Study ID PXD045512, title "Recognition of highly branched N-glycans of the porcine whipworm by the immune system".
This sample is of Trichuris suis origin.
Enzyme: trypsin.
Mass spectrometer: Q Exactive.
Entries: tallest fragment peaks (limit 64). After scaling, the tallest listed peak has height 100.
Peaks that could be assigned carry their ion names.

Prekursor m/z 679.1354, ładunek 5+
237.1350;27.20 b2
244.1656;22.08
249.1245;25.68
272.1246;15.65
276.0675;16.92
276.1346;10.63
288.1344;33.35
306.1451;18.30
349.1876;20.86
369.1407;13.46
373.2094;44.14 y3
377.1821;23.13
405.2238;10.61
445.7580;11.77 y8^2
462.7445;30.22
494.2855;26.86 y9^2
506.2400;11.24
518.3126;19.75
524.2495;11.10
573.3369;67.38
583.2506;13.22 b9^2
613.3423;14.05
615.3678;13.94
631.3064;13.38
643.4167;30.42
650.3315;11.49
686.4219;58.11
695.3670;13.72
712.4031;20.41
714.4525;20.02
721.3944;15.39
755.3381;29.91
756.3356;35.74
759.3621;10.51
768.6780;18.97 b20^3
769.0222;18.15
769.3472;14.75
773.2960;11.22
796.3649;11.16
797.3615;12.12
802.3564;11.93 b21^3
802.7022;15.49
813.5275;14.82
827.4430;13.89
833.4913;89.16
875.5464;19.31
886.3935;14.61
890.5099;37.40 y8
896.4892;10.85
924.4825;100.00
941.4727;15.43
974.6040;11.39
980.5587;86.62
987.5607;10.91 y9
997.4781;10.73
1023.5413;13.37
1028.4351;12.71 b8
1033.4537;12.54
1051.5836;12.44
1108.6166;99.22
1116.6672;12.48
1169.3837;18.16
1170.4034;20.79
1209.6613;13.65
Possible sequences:
  HVEDHC[Propionamide]HVHPDADGYRPPVATPPGIHIPEK | unlikely